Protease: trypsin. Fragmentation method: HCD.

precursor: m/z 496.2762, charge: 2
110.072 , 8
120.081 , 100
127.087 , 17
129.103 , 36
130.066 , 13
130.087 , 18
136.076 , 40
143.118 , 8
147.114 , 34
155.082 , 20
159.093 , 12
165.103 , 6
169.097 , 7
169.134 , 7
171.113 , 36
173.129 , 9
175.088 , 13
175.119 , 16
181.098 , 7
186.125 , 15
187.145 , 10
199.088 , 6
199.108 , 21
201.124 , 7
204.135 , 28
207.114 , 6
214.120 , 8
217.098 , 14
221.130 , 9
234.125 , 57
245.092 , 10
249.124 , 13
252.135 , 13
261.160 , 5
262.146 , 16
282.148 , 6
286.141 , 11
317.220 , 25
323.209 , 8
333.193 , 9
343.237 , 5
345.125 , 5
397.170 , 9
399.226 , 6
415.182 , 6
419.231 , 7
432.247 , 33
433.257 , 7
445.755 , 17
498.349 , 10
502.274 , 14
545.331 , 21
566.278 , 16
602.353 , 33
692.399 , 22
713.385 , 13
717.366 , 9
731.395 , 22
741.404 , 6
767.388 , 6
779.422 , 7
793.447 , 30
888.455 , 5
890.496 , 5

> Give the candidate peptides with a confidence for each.
TPTFLGLDK - 0.99

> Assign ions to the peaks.
120.081 is imm. F | 129.103 is y1-H2O | 130.087 is y1-NH3 | 147.114 is y1 | 171.113 is a2 | 181.098 is b2-H2O | 199.108 is b2 | 282.148 is b3-H2O | 286.141 is internal GLD | 399.226 is internal LGLD | 419.231 is internal TFLG | 432.247 is y4 | 445.755 is y8²⁺ | 545.331 is y5 | 692.399 is y6 | 793.447 is y7 | 890.496 is y8